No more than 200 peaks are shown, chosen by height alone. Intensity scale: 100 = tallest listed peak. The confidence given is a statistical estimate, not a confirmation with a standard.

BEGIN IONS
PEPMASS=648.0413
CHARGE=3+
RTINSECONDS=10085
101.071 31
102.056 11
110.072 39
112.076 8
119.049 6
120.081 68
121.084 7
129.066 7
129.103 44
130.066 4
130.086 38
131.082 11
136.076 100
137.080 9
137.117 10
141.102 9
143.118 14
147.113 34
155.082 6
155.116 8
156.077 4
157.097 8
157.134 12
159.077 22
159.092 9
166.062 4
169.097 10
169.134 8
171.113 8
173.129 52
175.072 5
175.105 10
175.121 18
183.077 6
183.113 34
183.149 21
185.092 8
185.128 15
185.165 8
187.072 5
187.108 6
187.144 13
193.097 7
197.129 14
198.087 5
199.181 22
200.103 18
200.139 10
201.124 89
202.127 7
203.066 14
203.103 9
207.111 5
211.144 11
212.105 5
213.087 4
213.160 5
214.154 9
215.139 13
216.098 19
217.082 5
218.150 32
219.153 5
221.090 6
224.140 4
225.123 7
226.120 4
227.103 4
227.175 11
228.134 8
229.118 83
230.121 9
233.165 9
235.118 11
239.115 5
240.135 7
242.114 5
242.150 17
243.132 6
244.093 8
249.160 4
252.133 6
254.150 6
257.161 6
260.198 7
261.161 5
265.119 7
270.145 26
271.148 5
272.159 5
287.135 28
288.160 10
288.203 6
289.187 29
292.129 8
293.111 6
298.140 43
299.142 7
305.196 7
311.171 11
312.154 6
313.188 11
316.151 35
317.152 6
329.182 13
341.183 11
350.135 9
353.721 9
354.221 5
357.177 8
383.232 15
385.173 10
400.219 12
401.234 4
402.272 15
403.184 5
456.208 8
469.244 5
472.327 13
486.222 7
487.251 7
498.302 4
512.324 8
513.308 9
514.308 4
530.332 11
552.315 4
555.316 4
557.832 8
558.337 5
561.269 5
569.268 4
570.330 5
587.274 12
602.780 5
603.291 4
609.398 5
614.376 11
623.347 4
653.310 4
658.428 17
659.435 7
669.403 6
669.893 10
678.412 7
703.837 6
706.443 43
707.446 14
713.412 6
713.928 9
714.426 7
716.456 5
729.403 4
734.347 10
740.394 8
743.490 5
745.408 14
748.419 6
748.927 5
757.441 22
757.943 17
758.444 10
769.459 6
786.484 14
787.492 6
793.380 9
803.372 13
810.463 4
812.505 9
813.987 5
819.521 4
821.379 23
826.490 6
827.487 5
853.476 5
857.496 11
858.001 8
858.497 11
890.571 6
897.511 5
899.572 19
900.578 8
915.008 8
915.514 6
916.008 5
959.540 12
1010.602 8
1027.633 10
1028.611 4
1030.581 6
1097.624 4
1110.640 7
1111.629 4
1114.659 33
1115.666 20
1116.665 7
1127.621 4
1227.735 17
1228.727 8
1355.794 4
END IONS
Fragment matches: y1 = 147.113, y2 = 218.150, y3 = 289.187, y4 = 402.272, y5 = 530.332, y6 = 658.428, y7 = 786.484, y8 = 899.572, y9 = 1027.633, y10 = 1114.659, y10 2+ = 557.832, y11 = 1227.735, y11 2+ = 614.376, y12 = 1355.794, y12 2+ = 678.412, y13 2+ = 713.928, y14 2+ = 757.441, y15 2+ = 813.987, y16 2+ = 857.496, y17 2+ = 915.008, b2 = 229.118, b3 = 316.151, y1-H2O = 129.103, y1-NH3 = 130.086, y2-H2O = 200.139, y3-NH3 = 272.159, y5-NH3 = 513.308, y7-NH3 = 769.459, y9-NH3 = 1010.602, y10-NH3 = 1097.624, y12-H2O 2+ = 669.403, y12-NH3 2+ = 669.893, b3-H2O = 298.140, a2 = 201.124, a3 = 288.160, internal SAQ = 287.135, internal QLS-H2O = 311.171, internal AQL = 313.188, internal QLS = 329.182, internal LSAQ = 400.219, internal DSLS = 403.184, internal QLQK = 498.302, immonium Q = 101.071, a2 isotope = 202.127, y2 isotope = 219.153, b2 isotope = 230.121, b3-H2O isotope = 299.142, b3 isotope = 317.152, y5-NH3 isotope = 514.308, y10 2+ isotope = 558.337, y6 isotope = 659.435, y13 2+ isotope = 714.426, y14 2+ isotope = 757.943, y14 2+ 2nd isotope = 758.444, y7 isotope = 787.492, y16 2+ isotope = 858.001, y16 2+ 2nd isotope = 858.497, y8 isotope = 900.578, y17 2+ isotope = 915.514, y17 2+ 2nd isotope = 916.008, y10 isotope = 1115.666, y10 2nd isotope = 1116.665
Possible identities:
1. IDSLSAQLSQLQKQLAAK, 0.99
Formula: C84H148N24O28
Theoretical neutral mass: 1941.0895 Da
Error: +6.5 ppm
Share of listed intensity explained: 41%
From protein: Prelamin-A/C (LMNA, P02545)
Organism: Homo sapiens

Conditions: Biological source: Homo sapiens. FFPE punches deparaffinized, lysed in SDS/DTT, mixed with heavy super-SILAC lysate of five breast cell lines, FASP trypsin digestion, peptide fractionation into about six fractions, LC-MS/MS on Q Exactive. Recorded for this sample: material: breast tumour tissue (FFPE) spiked with super-SILAC mix. For digestion, trypsin was used. Fragmentation used: HCD.